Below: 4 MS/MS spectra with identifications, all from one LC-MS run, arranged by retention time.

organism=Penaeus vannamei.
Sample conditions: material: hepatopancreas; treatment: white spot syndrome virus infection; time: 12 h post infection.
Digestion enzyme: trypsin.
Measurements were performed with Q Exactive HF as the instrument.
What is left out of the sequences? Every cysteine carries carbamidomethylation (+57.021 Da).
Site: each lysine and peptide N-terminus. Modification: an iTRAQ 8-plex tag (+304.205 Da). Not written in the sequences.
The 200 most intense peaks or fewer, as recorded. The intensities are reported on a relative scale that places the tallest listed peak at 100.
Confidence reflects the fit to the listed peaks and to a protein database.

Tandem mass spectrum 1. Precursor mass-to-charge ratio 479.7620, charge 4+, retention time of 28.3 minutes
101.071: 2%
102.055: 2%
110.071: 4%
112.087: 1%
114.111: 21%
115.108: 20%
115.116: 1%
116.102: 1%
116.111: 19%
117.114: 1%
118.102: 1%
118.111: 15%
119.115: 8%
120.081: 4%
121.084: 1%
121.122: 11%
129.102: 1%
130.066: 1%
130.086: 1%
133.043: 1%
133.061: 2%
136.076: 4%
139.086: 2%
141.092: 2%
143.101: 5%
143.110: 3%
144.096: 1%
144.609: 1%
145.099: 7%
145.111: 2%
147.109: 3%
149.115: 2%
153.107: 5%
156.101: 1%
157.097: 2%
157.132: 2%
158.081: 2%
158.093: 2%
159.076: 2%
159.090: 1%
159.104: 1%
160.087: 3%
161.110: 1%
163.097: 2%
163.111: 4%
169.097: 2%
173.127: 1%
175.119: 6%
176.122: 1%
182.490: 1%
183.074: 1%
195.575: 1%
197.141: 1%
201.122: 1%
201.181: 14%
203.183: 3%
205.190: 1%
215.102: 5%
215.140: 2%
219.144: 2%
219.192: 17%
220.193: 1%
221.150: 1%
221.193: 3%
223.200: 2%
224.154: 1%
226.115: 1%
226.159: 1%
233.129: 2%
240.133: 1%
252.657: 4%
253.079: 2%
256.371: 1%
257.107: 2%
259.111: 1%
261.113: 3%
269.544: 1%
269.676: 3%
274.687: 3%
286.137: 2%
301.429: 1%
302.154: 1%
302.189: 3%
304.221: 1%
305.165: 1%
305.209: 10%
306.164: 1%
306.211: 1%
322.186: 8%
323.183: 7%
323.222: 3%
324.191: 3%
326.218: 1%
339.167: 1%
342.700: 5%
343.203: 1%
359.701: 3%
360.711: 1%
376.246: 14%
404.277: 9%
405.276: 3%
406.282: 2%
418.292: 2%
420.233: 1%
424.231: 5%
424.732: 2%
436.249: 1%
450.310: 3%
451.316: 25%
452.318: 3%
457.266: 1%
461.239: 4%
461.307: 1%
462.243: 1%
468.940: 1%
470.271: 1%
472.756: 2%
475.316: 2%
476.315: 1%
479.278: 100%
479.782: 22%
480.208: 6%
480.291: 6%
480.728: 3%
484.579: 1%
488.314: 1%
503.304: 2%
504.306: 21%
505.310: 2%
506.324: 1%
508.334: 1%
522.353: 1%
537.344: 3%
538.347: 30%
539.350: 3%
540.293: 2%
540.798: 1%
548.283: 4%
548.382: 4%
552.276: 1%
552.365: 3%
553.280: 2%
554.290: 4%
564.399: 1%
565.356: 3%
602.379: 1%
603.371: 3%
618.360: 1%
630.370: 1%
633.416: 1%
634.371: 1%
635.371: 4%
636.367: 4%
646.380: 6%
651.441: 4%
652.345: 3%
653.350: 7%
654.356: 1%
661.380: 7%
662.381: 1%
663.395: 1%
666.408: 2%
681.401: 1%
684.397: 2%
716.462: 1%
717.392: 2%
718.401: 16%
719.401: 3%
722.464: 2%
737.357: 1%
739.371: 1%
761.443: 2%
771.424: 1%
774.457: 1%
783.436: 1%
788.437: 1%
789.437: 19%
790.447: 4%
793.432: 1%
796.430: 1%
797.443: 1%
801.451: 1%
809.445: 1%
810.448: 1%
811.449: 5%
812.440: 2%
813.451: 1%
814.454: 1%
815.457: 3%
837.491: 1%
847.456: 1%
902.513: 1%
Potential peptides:
  IHEYPYAGTEK, probability 90%
Intensity explained: 23%; Protein: VWFA domain-containing protein (C7M84_015310, A0A423SR26); Taxon: Penaeus vannamei
Interpreted peaks:
102.055 → immonium E
110.071 → immonium H
114.111 → tag reporter
115.108 → tag reporter
115.116 → tag reporter
116.102 → tag reporter
116.111 → tag reporter
117.114 → tag reporter
118.102 → tag reporter
118.111 → tag reporter
119.115 → tag reporter
121.122 → tag reporter
136.076 → immonium Y
226.159 → y1²⁺
305.209 → whole tag
306.211 → whole tag isotope
342.700 → b3²⁺
343.203 → b3²⁺ isotope
360.711 → y4-H2O²⁺
418.292 → b1
424.231 → b4²⁺
424.732 → b4²⁺ isotope
451.316 → y1
452.318 → y1 isotope
472.756 → b5²⁺
537.344 → b2-H2O
554.290 → b6²⁺
663.395 → y3-H2O
681.401 → y3
684.397 → b3
847.456 → b4
Apparently also in the isolation window: AQVDALSK [z=3] - b2 504.306, y2 538.347, b3 603.371, b4 718.401, y4 722.464, b5 789.437, y5 837.491, b6 902.513

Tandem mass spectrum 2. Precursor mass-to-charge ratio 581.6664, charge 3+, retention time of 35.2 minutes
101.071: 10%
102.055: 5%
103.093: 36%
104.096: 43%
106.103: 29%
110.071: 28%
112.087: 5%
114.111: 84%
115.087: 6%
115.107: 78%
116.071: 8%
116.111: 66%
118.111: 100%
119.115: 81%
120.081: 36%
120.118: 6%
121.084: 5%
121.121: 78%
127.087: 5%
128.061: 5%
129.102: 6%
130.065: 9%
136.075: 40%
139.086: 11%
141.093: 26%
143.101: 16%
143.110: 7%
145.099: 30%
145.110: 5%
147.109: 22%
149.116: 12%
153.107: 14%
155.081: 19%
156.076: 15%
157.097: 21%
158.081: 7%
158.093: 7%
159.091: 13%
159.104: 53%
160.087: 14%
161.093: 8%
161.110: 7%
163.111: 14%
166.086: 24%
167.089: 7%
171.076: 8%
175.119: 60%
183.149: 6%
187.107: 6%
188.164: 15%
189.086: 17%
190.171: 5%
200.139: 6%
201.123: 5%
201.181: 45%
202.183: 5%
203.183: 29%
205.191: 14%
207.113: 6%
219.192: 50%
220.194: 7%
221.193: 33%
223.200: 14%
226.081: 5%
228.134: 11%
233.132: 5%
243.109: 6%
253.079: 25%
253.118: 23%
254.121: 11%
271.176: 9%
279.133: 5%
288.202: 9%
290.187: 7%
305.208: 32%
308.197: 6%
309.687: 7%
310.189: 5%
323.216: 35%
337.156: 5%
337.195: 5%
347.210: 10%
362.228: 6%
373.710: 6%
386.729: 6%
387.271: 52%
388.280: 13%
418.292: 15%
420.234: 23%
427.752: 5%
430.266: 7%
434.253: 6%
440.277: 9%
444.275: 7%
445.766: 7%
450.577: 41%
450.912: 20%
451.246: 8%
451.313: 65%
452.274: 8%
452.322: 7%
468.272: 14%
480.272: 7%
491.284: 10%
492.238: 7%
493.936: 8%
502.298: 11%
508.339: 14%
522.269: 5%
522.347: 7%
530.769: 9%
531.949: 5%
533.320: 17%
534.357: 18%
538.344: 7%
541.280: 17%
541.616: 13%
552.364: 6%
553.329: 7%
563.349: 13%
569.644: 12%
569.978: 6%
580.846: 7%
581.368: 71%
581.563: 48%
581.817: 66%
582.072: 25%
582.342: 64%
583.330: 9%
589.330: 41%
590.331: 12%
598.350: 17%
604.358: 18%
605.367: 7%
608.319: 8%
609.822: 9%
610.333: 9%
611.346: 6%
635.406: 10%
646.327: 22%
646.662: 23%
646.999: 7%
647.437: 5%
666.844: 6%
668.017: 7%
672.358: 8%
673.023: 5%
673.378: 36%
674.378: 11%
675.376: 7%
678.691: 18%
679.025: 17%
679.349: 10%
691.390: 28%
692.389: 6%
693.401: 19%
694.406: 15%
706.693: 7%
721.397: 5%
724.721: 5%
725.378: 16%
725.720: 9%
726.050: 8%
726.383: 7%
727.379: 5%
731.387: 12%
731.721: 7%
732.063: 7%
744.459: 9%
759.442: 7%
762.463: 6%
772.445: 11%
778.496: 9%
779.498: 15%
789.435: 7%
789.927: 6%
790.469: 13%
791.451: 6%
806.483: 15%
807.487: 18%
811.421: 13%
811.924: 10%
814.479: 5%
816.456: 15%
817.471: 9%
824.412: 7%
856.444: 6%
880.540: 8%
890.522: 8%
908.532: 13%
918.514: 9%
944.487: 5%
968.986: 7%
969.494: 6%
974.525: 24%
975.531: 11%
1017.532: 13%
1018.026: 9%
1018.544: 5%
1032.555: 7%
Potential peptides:
  DLASVQNLM[+15.9949]K, probability 90%
Intensity explained: 24%; Protein: Spectrin alpha chain (C7M84_018870, A0A3R7LUE4); Taxon: Penaeus vannamei
Interpreted peaks:
101.071 → immonium Q
114.111 → tag reporter
115.107 → tag reporter
116.111 → tag reporter
118.111 → tag reporter
119.115 → tag reporter
120.118 → tag reporter
121.121 → tag reporter
420.234 → b1
451.313 → y1
533.320 → b2
598.350 → y2
604.358 → b3
605.367 → b3 isotope
647.437 → y3-CH4SO
673.378 → b4-H2O
674.378 → b4-H2O isotope
675.376 → b4-H2O 2nd isotope
691.390 → b4
692.389 → b4 isotope
772.445 → b5-H2O
890.522 → a6
918.514 → b6
1032.555 → b7

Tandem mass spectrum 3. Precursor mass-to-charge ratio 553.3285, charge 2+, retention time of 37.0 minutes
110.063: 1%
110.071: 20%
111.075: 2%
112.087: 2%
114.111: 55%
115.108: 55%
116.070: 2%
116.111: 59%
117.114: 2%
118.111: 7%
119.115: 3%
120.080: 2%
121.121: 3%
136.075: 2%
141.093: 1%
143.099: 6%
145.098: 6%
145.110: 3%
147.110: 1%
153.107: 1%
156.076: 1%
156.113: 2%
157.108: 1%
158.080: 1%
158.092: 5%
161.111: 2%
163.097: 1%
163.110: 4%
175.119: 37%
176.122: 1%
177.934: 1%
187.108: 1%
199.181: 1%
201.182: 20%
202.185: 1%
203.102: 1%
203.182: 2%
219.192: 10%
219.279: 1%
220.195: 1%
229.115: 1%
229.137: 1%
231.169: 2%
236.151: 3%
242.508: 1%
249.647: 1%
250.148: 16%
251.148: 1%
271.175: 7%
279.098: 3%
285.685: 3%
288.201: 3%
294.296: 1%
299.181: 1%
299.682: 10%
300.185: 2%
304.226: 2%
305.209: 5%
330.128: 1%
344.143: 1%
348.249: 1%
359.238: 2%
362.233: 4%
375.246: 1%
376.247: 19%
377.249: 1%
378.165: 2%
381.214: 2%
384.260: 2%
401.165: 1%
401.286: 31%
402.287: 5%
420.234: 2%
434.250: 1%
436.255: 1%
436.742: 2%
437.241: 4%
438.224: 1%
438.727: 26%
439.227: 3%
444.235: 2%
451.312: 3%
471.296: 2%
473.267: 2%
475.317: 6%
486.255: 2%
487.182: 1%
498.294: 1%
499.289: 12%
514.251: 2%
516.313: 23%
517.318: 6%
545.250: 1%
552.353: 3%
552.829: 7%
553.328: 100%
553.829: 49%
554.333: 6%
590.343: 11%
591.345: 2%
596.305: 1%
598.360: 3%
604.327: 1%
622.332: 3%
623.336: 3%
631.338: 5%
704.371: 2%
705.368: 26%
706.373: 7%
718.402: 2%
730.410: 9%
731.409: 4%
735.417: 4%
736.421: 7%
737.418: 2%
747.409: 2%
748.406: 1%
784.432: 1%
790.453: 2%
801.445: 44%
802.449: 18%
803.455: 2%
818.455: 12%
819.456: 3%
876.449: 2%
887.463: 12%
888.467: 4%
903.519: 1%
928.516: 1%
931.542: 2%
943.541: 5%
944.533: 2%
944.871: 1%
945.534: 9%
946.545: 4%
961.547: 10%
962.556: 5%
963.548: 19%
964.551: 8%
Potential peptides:
  AVDDLIR, probability 99%
Intensity explained: 60%; Protein: Fatty-acid amide hydrolase 2 (C7M84_022178, A0A3R7T0V8); Taxon: Penaeus vannamei
Interpreted peaks:
112.087 → immonium R-NH3
114.111 → tag reporter
115.108 → tag reporter
116.111 → tag reporter
117.114 → tag reporter
118.111 → tag reporter
119.115 → tag reporter
121.121 → tag reporter
157.108 → y1-H2O
158.092 → y1-NH3
175.119 → y1
176.122 → y1 isotope
250.148 → y4-NH3²⁺
271.175 → y2-NH3
288.201 → y2
330.128 → int VDD
344.143 → int DDL
348.249 → a1
376.247 → b1
377.249 → b1 isotope
384.260 → y3-NH3
401.286 → y3
402.287 → y3 isotope
475.317 → b2
499.289 → y4-NH3
516.313 → y4
517.318 → y4 isotope
553.328 → p²⁺
553.829 → p²⁺ isotope
554.333 → p²⁺ 2nd isotope
590.343 → b3
591.345 → b3 isotope
631.338 → y5
705.368 → b4
706.373 → b4 isotope
730.410 → y6
731.409 → y6 isotope
818.455 → b5
819.456 → b5 isotope
931.542 → b6

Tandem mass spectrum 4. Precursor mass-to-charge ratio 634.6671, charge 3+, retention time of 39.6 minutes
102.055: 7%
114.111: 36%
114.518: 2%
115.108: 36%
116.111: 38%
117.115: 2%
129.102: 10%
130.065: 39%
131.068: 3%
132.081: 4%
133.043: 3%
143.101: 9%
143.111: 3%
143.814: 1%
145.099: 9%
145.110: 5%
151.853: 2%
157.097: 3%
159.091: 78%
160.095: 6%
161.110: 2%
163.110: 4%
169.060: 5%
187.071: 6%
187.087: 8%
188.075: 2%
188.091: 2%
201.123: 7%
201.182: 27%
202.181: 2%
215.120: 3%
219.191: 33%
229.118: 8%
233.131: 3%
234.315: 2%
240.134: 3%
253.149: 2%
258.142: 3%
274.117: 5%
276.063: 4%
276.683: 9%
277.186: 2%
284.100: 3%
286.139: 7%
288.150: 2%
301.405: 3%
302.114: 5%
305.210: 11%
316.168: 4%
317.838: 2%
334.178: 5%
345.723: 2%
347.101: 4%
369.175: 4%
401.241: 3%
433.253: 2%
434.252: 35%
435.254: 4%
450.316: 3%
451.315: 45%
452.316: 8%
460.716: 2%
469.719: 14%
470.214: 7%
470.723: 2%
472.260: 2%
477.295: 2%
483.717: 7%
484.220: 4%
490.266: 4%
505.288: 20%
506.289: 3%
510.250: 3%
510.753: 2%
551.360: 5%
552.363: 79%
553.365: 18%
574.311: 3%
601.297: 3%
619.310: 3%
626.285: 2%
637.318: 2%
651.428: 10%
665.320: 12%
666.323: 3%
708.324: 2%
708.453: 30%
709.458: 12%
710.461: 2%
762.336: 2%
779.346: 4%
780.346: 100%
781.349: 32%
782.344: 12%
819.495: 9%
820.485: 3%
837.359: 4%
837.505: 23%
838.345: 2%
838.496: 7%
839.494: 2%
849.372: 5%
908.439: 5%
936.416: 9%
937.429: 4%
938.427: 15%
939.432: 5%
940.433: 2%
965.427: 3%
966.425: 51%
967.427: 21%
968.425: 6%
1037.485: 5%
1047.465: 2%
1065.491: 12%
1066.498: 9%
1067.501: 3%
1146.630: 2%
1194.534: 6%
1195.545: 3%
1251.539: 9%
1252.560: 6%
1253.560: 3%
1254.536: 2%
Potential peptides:
  EACDWVEGVTK, probability 99%
Intensity explained: 72%; Protein: Transgelin (C7M84_003918, A0A423TLY4); Taxon: Penaeus vannamei
Interpreted peaks:
102.055 → immonium E
114.111 → tag reporter
115.108 → tag reporter
116.111 → tag reporter
117.115 → tag reporter
129.102 → int GV-CO
133.043 → immonium C(cam)
157.097 → int GV
159.091 → immonium W
160.095 → immonium W isotope
169.060 → int EG-H2O
187.071 → int EG
188.075 → int EG isotope
201.123 → int VT
229.118 → int VE
240.134 → int GVT-H2O
258.142 → int GVT
274.117 → int DW-CO
276.063 → int CD
276.683 → y2²⁺
277.186 → y2²⁺ isotope
286.139 → int VEG
302.114 → int DW
305.210 → whole tag
345.723 → y4-H2O²⁺
347.101 → int ACD
434.252 → b1
435.254 → b1 isotope
451.315 → y1
452.316 → y1 isotope
477.295 → a2
505.288 → b2
506.289 → b2 isotope
552.363 → y2
553.365 → y2 isotope
637.318 → a3
651.428 → y3
665.320 → b3
666.323 → b3 isotope
708.453 → y4
709.458 → y4 isotope
710.461 → y4 2nd isotope
762.336 → b4-H2O
780.346 → b4
781.349 → b4 isotope
837.505 → y5
938.427 → a5
939.432 → a5 isotope
940.433 → a5 2nd isotope
966.425 → b5
967.427 → b5 isotope
968.425 → b5 2nd isotope
1065.491 → b6
1066.498 → b6 isotope
1067.501 → b6 2nd isotope
1194.534 → b7
1195.545 → b7 isotope
1251.539 → b8